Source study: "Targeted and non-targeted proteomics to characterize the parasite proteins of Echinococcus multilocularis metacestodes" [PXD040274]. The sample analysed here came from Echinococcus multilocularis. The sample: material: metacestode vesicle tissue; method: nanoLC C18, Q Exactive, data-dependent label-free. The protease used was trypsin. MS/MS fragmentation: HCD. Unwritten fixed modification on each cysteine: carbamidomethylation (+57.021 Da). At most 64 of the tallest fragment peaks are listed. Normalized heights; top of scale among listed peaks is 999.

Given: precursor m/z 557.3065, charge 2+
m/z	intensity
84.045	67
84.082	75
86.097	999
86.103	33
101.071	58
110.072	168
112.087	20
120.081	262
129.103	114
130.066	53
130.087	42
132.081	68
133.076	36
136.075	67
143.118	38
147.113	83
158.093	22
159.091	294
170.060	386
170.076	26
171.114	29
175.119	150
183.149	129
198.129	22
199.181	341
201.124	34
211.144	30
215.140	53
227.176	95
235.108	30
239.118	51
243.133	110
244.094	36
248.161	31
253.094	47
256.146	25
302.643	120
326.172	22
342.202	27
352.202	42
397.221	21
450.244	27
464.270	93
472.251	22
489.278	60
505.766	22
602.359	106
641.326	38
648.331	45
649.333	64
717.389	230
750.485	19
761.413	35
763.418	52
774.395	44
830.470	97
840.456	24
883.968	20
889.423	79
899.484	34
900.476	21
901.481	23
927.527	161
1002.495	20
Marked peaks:
m/z 175.119: y1 +R
m/z 489.278: y4 +NTV
m/z 602.359: y5 +I
m/z 717.389: y6 +D
m/z 830.470: y7 +I
m/z 927.527: y8 +P
m/z 464.270: y8²⁺
m/z 397.221: b3 +WPI
m/z 158.093: y1-NH3
m/z 472.251: y4-NH3
m/z 256.146: a2
m/z 183.149: internal-PI-CO
m/z 201.124: internal-TV
m/z 211.144: internal-PI
m/z 326.172: internal-PID
m/z 342.202: internal-IDI
m/z 86.097: immonium L/I
m/z 112.087: immonium R-NH3
m/z 159.091: immonium W
Rank 1: WPIDINTVR (confident)
Chemical formula: C51H80N14O14 | Intensity explained: 45% | Taxon: Echinococcus multilocularis | Observed mass: 1112.598 Da